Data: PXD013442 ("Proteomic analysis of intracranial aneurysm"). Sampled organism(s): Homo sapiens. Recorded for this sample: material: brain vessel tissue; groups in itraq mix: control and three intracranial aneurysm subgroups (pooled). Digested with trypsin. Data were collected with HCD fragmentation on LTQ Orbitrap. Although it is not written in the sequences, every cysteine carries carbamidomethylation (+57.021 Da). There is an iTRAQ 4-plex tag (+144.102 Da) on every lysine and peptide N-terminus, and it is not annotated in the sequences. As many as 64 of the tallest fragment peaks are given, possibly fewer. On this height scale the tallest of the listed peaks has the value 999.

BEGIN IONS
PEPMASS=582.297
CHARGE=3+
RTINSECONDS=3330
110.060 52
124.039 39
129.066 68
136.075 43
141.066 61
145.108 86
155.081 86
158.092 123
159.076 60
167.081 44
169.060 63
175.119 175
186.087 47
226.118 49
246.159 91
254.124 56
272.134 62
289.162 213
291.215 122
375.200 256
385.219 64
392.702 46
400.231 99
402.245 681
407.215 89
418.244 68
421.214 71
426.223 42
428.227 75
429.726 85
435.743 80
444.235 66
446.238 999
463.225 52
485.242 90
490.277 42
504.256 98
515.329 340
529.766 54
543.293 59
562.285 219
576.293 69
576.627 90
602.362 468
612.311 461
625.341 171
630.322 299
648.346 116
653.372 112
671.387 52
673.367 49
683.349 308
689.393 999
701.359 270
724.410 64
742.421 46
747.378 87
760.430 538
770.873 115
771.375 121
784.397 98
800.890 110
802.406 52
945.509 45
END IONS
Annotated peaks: 175.12 y1+ +R | 400.23 y4+ +APG | 625.34 y6+ +PQ | 426.22 y8++ +PE | 158.09 y1-NH3+ | 490.28 b3-H2O+ | 648.35 b5-H2O+ | 576.29 precursor-H2O+++ | 576.63 precursor-NH3+++ | 136.08 Imm-Y | 145.11 cleaved tag
Proposed peptide: YVTSAPMPEPQAPGR [0.90]
Modified residues: only the fixed ones | Calculated monoisotopic mass: 1743.8736 Da | Backbone bonds with an ion: 4 of 14 | Order taken from the database: Y1-M7, P8-E9, P10-Q11, A12-G14